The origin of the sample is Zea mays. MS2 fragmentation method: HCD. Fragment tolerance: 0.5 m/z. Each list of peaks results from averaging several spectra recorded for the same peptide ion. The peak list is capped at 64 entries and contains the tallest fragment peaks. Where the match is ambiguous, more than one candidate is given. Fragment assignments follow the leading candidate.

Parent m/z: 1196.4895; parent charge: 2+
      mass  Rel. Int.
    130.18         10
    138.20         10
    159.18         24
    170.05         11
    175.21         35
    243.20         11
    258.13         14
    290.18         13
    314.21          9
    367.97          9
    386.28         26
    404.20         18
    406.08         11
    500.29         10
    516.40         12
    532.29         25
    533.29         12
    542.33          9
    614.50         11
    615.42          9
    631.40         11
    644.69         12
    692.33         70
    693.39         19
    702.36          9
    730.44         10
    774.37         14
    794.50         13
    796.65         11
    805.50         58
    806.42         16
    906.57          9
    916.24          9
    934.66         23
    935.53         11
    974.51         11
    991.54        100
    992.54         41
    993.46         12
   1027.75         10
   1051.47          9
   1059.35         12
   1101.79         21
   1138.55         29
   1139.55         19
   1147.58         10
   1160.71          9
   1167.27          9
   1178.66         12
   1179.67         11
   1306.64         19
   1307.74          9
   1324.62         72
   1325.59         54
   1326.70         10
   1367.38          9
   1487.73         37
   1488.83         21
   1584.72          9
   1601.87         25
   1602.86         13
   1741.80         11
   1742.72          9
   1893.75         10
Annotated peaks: 175.21 = y1, 290.18 = y2, 404.20 = y3, 532.29 = y4, 692.33 = y5, 805.50 = y6, 934.66 = y7, 991.54 = y8, 1138.55 = y9, 1324.62 = y11, 1487.73 = y12, 1601.87 = y13, 258.13 = b2, 386.28 = b3, 500.29 = b4, 974.51 = y8-NH3, 1178.66 = y10-NH3, 1306.64 = y11-H2O, 1584.72 = y13-NH3, 774.37 = b7-NH3, 1051.47 = b9-NH3, 693.39 = y5 iso1, 806.42 = y6 iso1, 935.53 = y7 iso1, 992.54 = y8 iso1, 1139.55 = y9 iso1, 1179.67 = y10-NH3 iso1, 1307.74 = y11-H2O iso1, 1325.59 = y11 iso1, 1488.83 = y12 iso1, 1602.86 = y13 iso1
Peptide candidates:
1. WAQNSGM(+15.99)NYEGFGELC(+57.02)QNDR, 99%
Matched intensity: 70%; Bonds covered: 15 of 19